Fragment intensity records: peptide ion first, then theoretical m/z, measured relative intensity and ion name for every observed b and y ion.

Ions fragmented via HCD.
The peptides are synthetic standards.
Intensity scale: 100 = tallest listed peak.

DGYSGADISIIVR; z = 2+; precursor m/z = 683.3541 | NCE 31
173.056 6 b2
175.119 14 y1
274.187 11 y2
336.119 32 b3
387.271 18 y3
423.151 13 b4
480.173 3 b5
500.355 11 y4
515.798 1 y10++
551.210 5 b6
587.388 53 y5
597.330 2 y11++
666.237 5 b7
700.472 34 y6
815.499 51 y7
886.536 25 y8
943.557 76 y9
1030.589 100 y10
1193.652 1 y11

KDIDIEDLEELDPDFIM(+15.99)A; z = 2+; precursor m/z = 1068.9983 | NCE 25
237.090 83 y2
244.129 1 b2
350.174 40 y3
357.213 5 b3
472.240 7 b4
497.243 12 y4
585.324 16 b5
612.270 2 y5
709.323 100 y6
714.367 14 b6
714.841 6 b12++
820.880 14 b14++
824.349 49 y7
829.394 14 b7
894.415 28 b15++
937.434 14 y8
942.478 24 b8
950.957 16 b16++
1024.474 17 b17++
1066.476 13 y9
1071.520 30 b9
1195.519 7 y10
1200.563 16 b10
1308.603 2 y11
1313.647 34 b11
1428.674 35 b12

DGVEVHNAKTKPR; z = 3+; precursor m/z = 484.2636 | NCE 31
173.056 8 b2
175.119 2 y1
251.161 2 y4++
272.124 11 b3
272.172 7 y2
315.208 1 y5++
350.727 1 y6++
400.267 3 y3
401.167 6 b4
407.748 7 y7++
476.278 46 y8++
501.314 14 y4
525.812 36 y9++
590.333 100 y10++
629.409 4 y5
637.294 1 b6
639.867 15 y11++
668.378 5 y12++
700.446 6 y6
751.337 1 b7
814.489 7 y7
822.374 1 b8
951.548 1 y8

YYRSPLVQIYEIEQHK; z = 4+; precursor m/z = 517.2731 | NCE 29
147.113 14 y1
271.140 2 y4++
284.172 16 y2
285.637 6 b4++
327.134 2 b2
327.682 9 y5++
334.164 69 b5++
353.854 2 y8+++
390.706 23 b6++
392.203 8 y6++
412.230 12 y3
429.563 6 y10+++
440.240 14 b7++
473.735 40 y7++
483.235 4 b3
499.608 3 y12+++
504.269 27 b8++
530.277 38 y8++
541.273 33 y4
560.811 10 b9++
570.267 13 b4
580.653 7 y14+++
594.306 36 y9++
635.007 14 y15+++
643.841 45 y10++
654.357 42 y5
667.320 2 b5
700.383 6 y11++
706.864 2 b11++
748.909 2 y12++
780.404 100 b6
783.400 43 y6
879.472 25 b7
946.463 53 y7
1007.531 13 b8
1059.547 19 y8
1120.615 3 b9
1187.605 3 y9